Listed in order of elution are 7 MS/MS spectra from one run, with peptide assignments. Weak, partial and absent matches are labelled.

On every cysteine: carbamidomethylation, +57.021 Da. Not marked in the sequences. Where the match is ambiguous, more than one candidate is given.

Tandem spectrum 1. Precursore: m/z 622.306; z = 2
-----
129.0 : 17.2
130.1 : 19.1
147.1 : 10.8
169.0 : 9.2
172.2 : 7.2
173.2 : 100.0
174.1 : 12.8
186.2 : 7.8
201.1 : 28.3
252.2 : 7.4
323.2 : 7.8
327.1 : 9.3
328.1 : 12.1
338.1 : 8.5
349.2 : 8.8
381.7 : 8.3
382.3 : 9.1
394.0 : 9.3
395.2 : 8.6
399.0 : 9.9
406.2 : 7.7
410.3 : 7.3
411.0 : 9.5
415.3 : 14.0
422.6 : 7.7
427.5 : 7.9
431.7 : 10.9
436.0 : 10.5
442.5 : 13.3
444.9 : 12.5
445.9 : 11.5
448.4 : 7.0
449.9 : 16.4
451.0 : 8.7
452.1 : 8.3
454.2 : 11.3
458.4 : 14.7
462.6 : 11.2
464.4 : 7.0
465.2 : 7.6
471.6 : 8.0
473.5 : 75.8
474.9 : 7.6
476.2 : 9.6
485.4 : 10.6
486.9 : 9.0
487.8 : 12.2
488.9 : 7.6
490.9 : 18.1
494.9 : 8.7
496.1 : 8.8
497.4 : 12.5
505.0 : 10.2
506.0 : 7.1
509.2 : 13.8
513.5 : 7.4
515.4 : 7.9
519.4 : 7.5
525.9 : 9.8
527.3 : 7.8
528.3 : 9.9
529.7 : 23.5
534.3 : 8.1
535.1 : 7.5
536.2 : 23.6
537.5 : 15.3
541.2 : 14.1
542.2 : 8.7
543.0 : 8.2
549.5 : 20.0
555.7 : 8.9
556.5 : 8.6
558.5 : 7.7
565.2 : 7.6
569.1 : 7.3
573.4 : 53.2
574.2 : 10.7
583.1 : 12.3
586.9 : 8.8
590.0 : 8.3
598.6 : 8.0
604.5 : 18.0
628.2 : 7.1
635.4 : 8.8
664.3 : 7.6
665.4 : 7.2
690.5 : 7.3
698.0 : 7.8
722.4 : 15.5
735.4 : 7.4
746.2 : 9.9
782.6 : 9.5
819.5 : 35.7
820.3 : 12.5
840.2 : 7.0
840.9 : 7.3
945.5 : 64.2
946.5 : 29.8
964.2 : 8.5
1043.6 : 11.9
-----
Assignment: SLGS[+79.9663]PSVSSSKK
Match confidence: firm, 98%
Matched intensity: 40%
Identified fragments: 173.2 [a(2)] | 473.5 [y(10)-H3PO4++] | 945.5 [y(10)-H3PO4] | 573.4 [precursor-H3PO4++] | 819.5 [y(8)] | 946.5 [y(10)-H3PO4 isotope] | 201.1 [b(2)] | 536.2 [y(5)] | 130.1 [y(1)-NH3] | 129.0 [y(1)-H2O] | 722.4 [y(7)] | 820.3 [y(8) isotope] | 1043.6 [y(10)] | 147.1 [y(1)] | 327.1 [b(4)-H3PO4] | 635.4 [y(6)] | 519.4 [y(5)-NH3] | 410.3 [y(8)++]

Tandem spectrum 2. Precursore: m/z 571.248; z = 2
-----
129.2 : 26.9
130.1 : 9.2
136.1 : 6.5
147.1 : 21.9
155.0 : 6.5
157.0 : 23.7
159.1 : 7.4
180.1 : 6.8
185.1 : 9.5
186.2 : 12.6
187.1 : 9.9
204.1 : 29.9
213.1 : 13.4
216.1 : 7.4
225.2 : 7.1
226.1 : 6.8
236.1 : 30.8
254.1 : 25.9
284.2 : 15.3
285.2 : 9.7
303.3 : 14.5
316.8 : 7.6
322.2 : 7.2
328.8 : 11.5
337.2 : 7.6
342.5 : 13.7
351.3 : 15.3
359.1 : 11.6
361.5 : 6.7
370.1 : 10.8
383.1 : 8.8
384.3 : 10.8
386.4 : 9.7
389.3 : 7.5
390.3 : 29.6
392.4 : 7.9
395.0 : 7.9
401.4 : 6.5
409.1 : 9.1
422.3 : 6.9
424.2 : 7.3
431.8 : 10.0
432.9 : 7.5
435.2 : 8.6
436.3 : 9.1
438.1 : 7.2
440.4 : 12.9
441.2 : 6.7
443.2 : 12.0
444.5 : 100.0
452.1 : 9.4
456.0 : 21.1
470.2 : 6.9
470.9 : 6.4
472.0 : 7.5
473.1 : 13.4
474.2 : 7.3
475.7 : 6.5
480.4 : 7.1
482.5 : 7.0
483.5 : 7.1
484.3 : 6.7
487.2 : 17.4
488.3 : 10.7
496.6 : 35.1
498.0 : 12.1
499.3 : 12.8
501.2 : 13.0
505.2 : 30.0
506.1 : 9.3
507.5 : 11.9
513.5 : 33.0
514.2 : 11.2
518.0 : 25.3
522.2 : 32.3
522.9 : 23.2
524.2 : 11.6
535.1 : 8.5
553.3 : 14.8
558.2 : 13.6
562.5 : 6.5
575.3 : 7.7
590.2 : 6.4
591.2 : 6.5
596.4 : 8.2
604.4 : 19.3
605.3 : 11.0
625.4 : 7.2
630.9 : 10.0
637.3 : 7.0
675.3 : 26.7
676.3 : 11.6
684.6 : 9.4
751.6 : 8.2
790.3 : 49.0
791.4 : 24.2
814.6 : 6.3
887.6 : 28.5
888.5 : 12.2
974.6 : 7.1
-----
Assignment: SS[+79.9663]PDAVDSVGK
Match confidence: good, 85%
Other candidates: S[+79.9663]SPDAVDSVGK (speculative, 15%)
Matched intensity: 35%
Identified fragments under the best match: 444.5 [y(9)++] | 790.3 [y(8)] | 522.2 [precursor-H3PO4++] | 505.2 [y(5)] | 204.1 [y(2)] | 390.3 [y(4)] | 887.6 [y(9)] | 675.3 [y(7)] | 254.1 [b(3)-H3PO4] | 791.4 [y(8) isotope] | 157.0 [b(2)-H3PO4] | 147.1 [y(1)] | 604.4 [y(6)] | 888.5 [y(9) isotope] | 676.3 [y(7) isotope] | 506.1 [y(5) isotope] | 637.3 [b(6)]

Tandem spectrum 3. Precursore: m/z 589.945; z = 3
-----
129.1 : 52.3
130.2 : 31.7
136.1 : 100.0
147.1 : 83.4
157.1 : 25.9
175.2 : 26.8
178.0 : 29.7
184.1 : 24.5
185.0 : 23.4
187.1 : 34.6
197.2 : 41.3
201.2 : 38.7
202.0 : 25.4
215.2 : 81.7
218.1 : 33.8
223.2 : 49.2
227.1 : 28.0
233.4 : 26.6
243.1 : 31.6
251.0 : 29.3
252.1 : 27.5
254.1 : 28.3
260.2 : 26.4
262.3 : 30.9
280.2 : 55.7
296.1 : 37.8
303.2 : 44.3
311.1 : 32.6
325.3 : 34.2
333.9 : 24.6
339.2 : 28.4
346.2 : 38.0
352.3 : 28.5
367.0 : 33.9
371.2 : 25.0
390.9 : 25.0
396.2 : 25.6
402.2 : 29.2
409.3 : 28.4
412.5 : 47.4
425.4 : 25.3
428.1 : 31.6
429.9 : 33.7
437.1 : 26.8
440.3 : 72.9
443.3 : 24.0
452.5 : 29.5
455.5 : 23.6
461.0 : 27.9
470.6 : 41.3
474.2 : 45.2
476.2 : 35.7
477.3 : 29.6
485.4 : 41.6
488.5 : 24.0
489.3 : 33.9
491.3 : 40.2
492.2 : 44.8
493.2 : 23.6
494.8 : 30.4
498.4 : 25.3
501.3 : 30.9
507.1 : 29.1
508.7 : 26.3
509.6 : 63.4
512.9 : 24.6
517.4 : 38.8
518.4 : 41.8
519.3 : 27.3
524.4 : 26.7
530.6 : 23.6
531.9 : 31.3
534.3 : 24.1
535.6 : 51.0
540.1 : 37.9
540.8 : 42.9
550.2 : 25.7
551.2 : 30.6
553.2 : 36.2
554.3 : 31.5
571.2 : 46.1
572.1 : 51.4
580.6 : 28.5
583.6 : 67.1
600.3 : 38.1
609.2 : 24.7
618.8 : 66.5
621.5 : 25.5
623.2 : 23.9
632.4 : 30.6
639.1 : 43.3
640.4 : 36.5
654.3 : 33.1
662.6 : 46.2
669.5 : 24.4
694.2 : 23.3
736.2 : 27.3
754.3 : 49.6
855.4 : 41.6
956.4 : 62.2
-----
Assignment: YSPSS[+79.9663]PLTTNSIHQR
Match confidence: fair, 80%
Other candidates: YSPS[+79.9663]SPLTTNSIHQR (speculative, 10%); YS[+79.9663]PSSPLTTNSIHQR (speculative, 5%)
Identified fragments under the best match: 136.1 [imm Y] | 440.3 [y(3)] | 956.4 [y(8)] | 535.6 [y(9)++ or y(14)+++] | 754.3 [y(6)] | 303.2 [y(2)] | 855.4 [y(7)] | 640.4 [y(5)] | 553.2 [y(4)] | 428.1 [y(7)++] | 251.0 [b(2)] | 175.2 [y(1)]

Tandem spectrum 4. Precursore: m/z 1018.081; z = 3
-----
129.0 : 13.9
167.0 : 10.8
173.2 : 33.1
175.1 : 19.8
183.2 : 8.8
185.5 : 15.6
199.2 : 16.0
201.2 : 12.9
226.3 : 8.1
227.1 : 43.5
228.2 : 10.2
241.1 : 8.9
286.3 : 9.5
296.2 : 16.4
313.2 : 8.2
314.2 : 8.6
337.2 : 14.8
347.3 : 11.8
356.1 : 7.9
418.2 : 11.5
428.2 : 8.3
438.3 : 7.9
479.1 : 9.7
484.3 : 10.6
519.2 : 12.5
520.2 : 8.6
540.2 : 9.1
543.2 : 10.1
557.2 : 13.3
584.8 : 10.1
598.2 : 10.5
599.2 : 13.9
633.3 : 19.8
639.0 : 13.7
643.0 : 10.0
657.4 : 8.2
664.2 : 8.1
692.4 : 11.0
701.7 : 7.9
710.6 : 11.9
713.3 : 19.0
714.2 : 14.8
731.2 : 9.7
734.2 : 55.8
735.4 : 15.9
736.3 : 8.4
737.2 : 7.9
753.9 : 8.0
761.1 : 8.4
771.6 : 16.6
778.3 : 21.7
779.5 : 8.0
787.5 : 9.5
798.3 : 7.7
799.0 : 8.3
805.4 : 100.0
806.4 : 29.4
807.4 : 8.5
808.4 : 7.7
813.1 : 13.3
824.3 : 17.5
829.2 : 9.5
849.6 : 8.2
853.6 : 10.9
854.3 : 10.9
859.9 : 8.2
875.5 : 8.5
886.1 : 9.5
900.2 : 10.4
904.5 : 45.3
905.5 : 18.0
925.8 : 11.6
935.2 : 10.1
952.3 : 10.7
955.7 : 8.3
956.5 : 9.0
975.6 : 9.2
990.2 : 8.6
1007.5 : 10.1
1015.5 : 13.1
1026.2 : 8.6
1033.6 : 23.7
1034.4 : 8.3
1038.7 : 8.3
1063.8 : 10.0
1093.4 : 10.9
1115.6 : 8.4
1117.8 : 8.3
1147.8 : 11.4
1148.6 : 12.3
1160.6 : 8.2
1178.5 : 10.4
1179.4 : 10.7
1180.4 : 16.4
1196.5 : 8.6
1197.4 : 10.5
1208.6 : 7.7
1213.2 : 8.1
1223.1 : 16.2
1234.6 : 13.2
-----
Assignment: TVPEQENDES[+79.9663]DTS[+79.9663]PESNEVATNTAATR
Match confidence: tentative, 50%
Other candidates: TVPEQENDESDT[+79.9663]S[+79.9663]PESNEVATNTAATR (speculative, 30%); T[+79.9663]VPEQENDESDTS[+79.9663]PESNEVATNTAATR (speculative, 5%); TVPEQENDES[+79.9663]DT[+79.9663]SPESNEVATNTAATR (speculative, 5%)
Identified fragments under the best match: 805.4 [y(8)] | 734.2 [y(7)] | 904.5 [y(9)] | 173.2 [a(2)] | 806.4 [y(8) isotope] | 1033.6 [y(10)] | 175.1 [y(1)] | 633.3 [y(6)] | 905.5 [y(9) isotope] | 735.4 [y(7) isotope] | 1234.6 [y(12)] | 1015.5 [y(10)-H2O] | 519.2 [y(5)] | 418.2 [y(4)] | 1034.4 [y(10) isotope] | 798.3 [b(7)]

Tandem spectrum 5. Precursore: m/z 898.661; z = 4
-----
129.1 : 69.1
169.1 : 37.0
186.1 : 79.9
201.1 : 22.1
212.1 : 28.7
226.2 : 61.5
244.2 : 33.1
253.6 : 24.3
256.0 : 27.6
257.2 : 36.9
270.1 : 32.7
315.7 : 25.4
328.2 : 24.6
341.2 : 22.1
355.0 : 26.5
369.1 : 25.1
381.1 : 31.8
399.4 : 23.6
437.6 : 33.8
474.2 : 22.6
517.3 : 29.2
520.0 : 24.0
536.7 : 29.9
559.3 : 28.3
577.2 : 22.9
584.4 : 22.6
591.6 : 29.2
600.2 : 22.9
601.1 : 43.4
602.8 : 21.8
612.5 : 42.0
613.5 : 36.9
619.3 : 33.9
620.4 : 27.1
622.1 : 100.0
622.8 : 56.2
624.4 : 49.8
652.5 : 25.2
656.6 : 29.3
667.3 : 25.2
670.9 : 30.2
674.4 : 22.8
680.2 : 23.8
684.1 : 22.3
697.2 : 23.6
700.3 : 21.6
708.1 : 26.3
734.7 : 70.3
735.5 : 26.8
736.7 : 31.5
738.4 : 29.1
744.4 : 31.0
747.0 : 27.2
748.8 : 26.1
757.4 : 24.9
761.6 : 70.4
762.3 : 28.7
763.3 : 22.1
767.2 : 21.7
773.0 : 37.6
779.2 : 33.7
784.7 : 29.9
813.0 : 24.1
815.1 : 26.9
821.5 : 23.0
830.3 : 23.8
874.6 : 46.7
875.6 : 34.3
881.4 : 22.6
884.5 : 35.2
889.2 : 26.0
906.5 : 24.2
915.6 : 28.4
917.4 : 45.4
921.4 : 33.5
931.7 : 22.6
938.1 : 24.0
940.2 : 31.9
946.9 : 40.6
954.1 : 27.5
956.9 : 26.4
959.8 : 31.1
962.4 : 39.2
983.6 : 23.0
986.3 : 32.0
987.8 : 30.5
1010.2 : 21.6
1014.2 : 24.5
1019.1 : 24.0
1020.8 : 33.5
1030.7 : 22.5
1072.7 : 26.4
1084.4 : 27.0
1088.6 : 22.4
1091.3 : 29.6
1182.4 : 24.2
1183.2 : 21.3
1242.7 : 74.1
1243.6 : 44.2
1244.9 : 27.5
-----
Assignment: GQADDNNEGPDEEEST[+79.9663]KEVPKPGTIIHFSTNR
Match confidence: tentative, 50%
Other candidates: GQADDNNEGPDEEES[+79.9663]TKEVPKPGTIIHFSTNR (tentative, 40%)
Identified fragments under the best match: 622.1 [y(11)++ or b(12)++] | 186.1 [b(2)] | 1242.7 [y(11)] | 761.6 [y(6)] | 624.4 [y(5)] | 1243.6 [y(11) isotope] | 257.2 [b(3)] | 987.8 [y(8)] | 1014.2 [b(19)-H3PO4++] | 697.2 [b(7)-H2O] | 1088.6 [y(9)]

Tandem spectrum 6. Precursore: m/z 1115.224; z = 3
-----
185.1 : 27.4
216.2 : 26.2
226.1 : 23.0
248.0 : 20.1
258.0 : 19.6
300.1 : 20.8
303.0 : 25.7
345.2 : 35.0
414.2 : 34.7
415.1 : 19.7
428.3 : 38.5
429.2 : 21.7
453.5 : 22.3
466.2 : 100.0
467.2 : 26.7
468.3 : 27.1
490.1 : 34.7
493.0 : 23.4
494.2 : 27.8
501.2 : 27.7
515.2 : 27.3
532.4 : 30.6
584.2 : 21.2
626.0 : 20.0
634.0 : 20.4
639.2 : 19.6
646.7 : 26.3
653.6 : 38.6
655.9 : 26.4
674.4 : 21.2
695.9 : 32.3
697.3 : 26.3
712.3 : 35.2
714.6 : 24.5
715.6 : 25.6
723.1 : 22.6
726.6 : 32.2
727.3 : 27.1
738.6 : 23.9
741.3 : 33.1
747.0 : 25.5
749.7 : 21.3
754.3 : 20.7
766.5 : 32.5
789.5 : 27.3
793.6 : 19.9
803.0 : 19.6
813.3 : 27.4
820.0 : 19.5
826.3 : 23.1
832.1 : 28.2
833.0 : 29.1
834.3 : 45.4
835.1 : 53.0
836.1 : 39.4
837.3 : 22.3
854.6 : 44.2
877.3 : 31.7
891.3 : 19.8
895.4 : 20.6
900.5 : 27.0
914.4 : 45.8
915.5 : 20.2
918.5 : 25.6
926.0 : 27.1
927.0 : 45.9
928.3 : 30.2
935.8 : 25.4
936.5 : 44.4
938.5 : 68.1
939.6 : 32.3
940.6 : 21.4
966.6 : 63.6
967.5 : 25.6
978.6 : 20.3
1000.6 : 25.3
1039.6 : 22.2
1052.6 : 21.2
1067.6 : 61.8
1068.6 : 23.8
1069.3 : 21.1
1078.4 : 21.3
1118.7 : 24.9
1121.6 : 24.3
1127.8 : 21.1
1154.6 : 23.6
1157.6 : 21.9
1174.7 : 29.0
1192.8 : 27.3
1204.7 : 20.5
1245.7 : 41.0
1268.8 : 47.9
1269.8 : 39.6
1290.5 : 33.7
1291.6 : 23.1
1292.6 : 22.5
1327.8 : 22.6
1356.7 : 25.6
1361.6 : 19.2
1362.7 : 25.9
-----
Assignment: AVTRPQLSLTSNSNTDLALASSSTDTLSS[+79.9663]PTK
Match confidence: good, 95%
Matched intensity: 24%
Identified fragments: 966.6 [b(9)] | 1067.6 [b(10)] | 1268.8 [b(12)] | 1269.8 [b(12) isotope] | 428.3 [b(4)] | 712.3 [y(6)] | 345.2 [y(3)] | 414.2 [y(4)-H3PO4] | 1290.5 [y(12)] | 766.5 [b(7)] | 928.3 [y(8)] | 494.2 [y(4)-H2O] | 813.3 [y(7)] | 967.5 [b(9) isotope] | 935.8 [b(18)++] | 1068.6 [b(10) isotope] | 1154.6 [b(11)] | 1291.6 [y(12) isotope] | 1327.8 [a(13)] | 300.1 [y(5)++] | 248.0 [y(2)] | 1361.6 [y(13)]

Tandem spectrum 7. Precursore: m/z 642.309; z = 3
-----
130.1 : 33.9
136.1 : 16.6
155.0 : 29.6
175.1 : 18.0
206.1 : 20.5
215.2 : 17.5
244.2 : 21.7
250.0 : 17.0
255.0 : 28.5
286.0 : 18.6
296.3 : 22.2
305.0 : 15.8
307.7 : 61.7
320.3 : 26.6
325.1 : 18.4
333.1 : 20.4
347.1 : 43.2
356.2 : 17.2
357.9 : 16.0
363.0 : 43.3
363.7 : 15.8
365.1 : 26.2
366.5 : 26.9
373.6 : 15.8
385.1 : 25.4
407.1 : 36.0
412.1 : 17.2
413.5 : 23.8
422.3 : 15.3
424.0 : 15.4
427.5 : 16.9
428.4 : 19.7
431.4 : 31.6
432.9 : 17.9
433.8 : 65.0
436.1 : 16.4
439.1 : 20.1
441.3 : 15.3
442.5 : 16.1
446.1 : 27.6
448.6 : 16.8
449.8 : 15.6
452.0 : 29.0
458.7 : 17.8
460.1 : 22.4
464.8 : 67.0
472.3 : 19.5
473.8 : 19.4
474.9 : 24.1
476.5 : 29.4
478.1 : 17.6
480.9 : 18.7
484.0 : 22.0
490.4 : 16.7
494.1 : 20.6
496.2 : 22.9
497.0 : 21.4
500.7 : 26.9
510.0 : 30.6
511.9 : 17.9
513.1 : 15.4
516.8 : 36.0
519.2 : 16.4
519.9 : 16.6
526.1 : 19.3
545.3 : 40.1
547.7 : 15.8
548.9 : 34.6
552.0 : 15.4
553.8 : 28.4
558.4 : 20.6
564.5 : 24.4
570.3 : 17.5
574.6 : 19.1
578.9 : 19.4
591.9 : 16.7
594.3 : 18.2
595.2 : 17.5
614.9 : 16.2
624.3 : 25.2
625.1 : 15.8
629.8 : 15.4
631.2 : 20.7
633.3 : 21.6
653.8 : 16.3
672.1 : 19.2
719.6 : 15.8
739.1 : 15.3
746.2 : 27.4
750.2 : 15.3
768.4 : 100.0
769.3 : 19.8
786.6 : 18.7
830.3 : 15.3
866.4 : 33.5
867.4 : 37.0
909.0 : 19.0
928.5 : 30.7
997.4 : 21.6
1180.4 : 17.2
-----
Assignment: HTS[+79.9663]VAGLVTIPGS[+79.9663]PTTAR
Match confidence: tentative, 50%
Other candidates: HT[+79.9663]SVAGLVTIPGS[+79.9663]PTTAR (tentative, 45%)
Identified fragments under the best match: 768.4 [y(8)-H3PO4] | 464.8 [b(9)-H2O++] | 433.8 [y(8)++] | 307.7 [y(6)-H3PO4++] | 347.1 [y(3)] | 545.3 [y(5)] | 407.1 [b(4)-H3PO4] | 866.4 [y(8)] | 746.2 [b(7)] | 633.3 [b(6)] | 558.4 [b(12)-H3PO4++] | 578.9 [b(11)++] | 473.8 [b(9)++] | 175.1 [y(1)] | 490.4 [y(9)++]

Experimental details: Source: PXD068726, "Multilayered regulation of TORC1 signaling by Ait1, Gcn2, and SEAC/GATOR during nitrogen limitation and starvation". Sampled organism(s): Saccharomyces cerevisiae. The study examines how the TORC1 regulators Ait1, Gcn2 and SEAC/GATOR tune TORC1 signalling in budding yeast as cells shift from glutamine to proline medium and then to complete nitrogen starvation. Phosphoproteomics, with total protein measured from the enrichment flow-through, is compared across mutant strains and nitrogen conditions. Digestion of the proteins employed trypsin. The measurements were made on Orbitrap Fusion Lumos. Fragments were measured at unit resolution, so match them within 0.5 m/z.